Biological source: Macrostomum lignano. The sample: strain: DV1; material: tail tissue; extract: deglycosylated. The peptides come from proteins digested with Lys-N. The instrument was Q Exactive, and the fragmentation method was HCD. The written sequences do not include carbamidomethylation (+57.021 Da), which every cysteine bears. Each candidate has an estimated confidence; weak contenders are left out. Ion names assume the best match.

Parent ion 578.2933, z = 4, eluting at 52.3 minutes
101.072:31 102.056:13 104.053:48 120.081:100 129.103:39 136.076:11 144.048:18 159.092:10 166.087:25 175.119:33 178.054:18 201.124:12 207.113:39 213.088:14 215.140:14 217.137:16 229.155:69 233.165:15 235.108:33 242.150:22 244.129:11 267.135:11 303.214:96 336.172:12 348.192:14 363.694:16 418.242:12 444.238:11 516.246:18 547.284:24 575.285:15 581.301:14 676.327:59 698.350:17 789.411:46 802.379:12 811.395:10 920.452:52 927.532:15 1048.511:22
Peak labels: y1 +R at 175.12 | y2 +K at 303.21 | y3 +D at 418.24 | y4 +E at 547.28 | y5 +E at 676.33 | y6 +L at 789.41 | y7 +M at 920.45 | y8 +Q at 1048.51 | y9²⁺ +L at 581.30 | y11²⁺ +SF at 698.35 | b2 +KD at 244.13 | b6²⁺ at 336.17 | b7 +M at 802.38 | b10²⁺ +LSF at 575.29 | y8-NH3²⁺ at 516.25 | internal-LS at 201.12 | internal-SF-CO at 207.11 | internal-PD at 213.09 | internal-SF at 235.11 | internal-LQ at 242.15 | internal-LSF at 348.19 | imm(Q) at 101.07 | imm(E) at 102.06 | imm(M) at 104.05 | imm(F) at 120.08
Sequence: KDKSPDMLSFLQMLEEDKR
Confidence: very strong, 99%
Elemental formula: C99H164N26O33S2; Error: +2.0 ppm; Share of listed intensity explained: 72%; Cleavages seen: 13 of 18; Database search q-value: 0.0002; Source protein: Reticulocalbin-3 (BOX15_Mlig024316g1, A0A267GP25); Location: 150-168; Taxon: Macrostomum lignano; Residues whose order the peaks leave open: K1-D2, K3-D6, S9-F10